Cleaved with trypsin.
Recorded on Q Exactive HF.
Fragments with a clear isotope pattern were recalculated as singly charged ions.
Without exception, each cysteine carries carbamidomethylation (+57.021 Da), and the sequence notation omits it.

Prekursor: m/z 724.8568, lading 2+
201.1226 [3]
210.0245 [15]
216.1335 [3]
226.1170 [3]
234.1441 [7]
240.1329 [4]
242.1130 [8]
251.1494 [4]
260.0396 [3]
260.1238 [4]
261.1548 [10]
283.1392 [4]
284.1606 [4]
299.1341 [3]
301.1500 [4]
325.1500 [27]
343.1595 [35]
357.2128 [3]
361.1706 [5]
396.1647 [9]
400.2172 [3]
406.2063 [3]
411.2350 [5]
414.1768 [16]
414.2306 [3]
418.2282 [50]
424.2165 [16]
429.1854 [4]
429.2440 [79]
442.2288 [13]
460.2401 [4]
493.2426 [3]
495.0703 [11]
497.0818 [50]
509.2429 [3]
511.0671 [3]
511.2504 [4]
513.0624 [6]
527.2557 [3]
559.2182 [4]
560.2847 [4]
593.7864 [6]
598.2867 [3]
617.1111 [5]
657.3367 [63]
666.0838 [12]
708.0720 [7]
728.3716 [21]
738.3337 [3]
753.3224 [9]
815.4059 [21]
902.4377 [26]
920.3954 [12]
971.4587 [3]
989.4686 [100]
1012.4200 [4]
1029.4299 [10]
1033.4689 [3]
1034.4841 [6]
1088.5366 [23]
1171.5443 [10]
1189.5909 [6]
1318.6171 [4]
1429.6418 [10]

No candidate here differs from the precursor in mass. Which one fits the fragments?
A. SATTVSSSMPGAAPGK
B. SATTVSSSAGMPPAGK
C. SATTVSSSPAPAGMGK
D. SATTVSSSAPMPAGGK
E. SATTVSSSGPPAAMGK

SATTVSSSAPMPAGGK, option D.

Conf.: firm, 99%
Ion assignments: internal TV at 201.1226 | internal PAG at 226.1170 | b3-H2O at 242.1130 | b3 at 260.1238 | y3 at 261.1548 | internal PAGG at 283.1392 | b4-H2O at 343.1595 | b4 at 361.1706 | y5 at 429.2440 | b5-H2O at 442.2288 | b5 at 460.2401 | y6 at 560.2847 | y7 at 657.3367 | y8 at 728.3716 | y9 at 815.4059 | y10 at 902.4377 | y11-H2O at 971.4587 | y11 at 989.4686 | y12 at 1088.5366 | y13 at 1189.5909